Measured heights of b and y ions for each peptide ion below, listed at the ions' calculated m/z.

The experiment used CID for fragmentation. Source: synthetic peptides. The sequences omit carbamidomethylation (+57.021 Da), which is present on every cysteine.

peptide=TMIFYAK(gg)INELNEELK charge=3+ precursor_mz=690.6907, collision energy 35
233.095 24 b2
260.197 2 y2
346.180 14 b3
389.239 3 y3
485.247 1 b7++
493.248 6 b4
494.751 7 y8++
518.282 3 y4
541.789 2 b8++
551.293 10 y9++
598.810 3 b9++
632.325 13 y5
656.311 9 b5
663.332 10 b10++
672.362 33 y10++
707.880 18 y11++
719.874 1 b11++
727.348 6 b6
745.409 15 y6
776.895 1 b12++
789.412 32 y12++
841.416 2 b13++
862.946 78 y13++
874.452 9 y7
905.938 2 b14++
919.488 100 y14++
962.480 2 b15++
969.486 6 b7
985.009 3 y15++
988.495 14 y8
1082.570 4 b8
1101.579 4 y9

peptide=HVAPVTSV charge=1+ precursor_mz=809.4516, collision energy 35
237.135 5 b2
306.166 7 y3
308.172 15 b3
405.234 2 y4
502.287 87 y5
504.293 21 b5
573.324 100 y6
605.341 17 b6
672.393 3 y7
692.373 25 b7

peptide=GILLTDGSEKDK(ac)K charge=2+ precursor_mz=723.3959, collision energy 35
284.197 31 b3
317.218 77 y2
397.281 10 b4
417.222 3 y7++
432.245 16 y3
474.735 3 y8++
498.329 8 b5
507.777 2 b10++
525.259 16 y9++
560.340 20 y4
581.801 49 y10++
613.356 17 b6
638.343 39 y11++
650.343 2 b12++
670.377 6 b7
689.383 8 y5
694.885 4 y12++
757.409 3 b8
776.415 9 y6
833.436 100 y7
886.452 6 b9
948.463 48 y8
1014.547 5 b10
1049.511 81 y9
1129.573 95 b11
1162.595 20 y10
1275.679 5 y11
1299.679 16 b12

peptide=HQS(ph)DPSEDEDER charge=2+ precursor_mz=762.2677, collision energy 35
266.125 11 b2
304.162 38 y2
396.654 3 y6++
419.188 10 y3
433.123 5 b3
488.656 1 b8++
548.150 71 b4
629.709 1 y10++
645.203 15 b5
663.258 21 y5
675.212 4 b11++
693.738 9 y11++
732.235 3 b6
792.301 4 y6
861.277 7 b7
879.333 6 y7
976.304 100 b8
1091.412 22 y9
1105.347 3 b9
1220.374 25 b10
1258.411 13 y10

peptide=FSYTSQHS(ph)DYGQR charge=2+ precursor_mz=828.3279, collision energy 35
303.178 3 y2
360.199 16 y3
398.171 2 b3
403.147 2 y6++
426.188 1 b7++
471.677 5 y7++
499.219 8 b4
509.687 2 b8++
523.262 100 y4
535.706 5 y8++
579.222 4 y9++
586.251 3 b5
629.746 20 y10++
638.289 23 y5
648.732 1 b10++
677.243 2 b11++
711.278 29 y11++
714.309 7 b6
741.272 4 b12++
754.794 14 y12++
805.288 21 y6
851.368 14 b7
942.347 15 y7
1018.367 4 b8
1133.394 33 b9
1157.437 18 y9
1258.485 5 y10
1296.457 7 b10
1353.478 2 b11
1481.537 5 b12

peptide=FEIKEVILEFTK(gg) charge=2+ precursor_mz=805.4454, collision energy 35
261.156 38 y1
277.118 9 b2
362.203 58 y2
390.202 7 b3
509.272 89 y3
518.297 5 b4
610.848 7 y9++
624.847 2 b10++
638.314 60 y4
647.340 13 b5
667.390 43 y10++
675.371 3 b11++
731.911 4 y11++
746.408 50 b6
751.398 97 y5
859.492 90 b7
864.483 44 y6
963.551 11 y7
972.576 96 b8
1092.594 17 y8
1101.619 100 b9
1220.688 16 y9
1248.688 47 b10
1333.773 8 y10
1349.735 38 b11

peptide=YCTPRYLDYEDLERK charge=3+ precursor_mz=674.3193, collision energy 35
273.174 4 y4++
303.214 10 y2
324.101 10 b2
330.687 5 y5++
395.209 2 y6++
425.149 3 b3
432.257 11 y3
476.740 27 y7++
477.729 20 b7++
534.254 7 y8++
535.242 4 b8++
545.341 15 y4
590.796 3 y9++
616.774 2 b9++
660.367 30 y5
678.303 1 b5
738.809 4 b11++
750.378 3 y11++
789.410 15 y6
798.904 48 y12++
841.366 8 b6
849.428 100 y13++
859.872 2 b13++
929.444 22 y14++
937.923 7 b14++
952.473 11 y7
954.450 6 b7
1067.500 4 y8
1069.477 23 b8
1232.541 2 b9
1361.583 2 b10
1476.610 1 b11